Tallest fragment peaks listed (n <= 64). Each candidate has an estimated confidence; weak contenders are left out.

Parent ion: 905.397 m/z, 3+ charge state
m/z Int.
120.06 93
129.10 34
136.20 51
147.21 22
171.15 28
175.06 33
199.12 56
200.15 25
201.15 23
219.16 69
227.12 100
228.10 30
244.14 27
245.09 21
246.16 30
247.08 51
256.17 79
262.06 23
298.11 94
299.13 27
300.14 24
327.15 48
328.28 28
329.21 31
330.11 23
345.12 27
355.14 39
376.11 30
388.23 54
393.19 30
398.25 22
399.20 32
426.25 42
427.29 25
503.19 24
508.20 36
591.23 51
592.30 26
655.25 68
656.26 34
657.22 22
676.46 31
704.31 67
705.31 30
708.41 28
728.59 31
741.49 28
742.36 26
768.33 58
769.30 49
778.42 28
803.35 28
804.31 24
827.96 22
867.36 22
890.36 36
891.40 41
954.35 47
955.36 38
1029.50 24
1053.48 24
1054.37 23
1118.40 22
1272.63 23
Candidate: FVEAM[+15.9949]NDDFNTPEAYSVLFDM[+15.9949]AR [almost certain, 99%]
Mods: oxidation on M5 and oxidation on M21
Cleavages seen: 10 of 22
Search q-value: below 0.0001
Neutral mass: 2713.169 Da
Order not fixed by the main ion series: F1-V2, A4-Y15
Peak annotations:
175.06  y1+ +R
246.16  y2+ +A
393.19  y3+ +M[+15.9949]
508.20  y4+ +D
655.25  y5+ +F
768.33  y6+ +L
867.36  y7+ +V
954.35  y8+ +S
247.08  b2+ +FV
376.11  b3+ +E
219.16  a2+
120.06  imm. F
136.20  imm. Y
656.26  y5+ 13C

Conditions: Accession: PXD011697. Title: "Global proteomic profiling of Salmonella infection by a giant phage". In terms of species, the sample is from Salmonella phage SPN3US. Proteolysis was carried out with trypsin. Acquired on Orbitrap Fusion Lumos. MS2 resolution: low (0.5 m/z tolerance).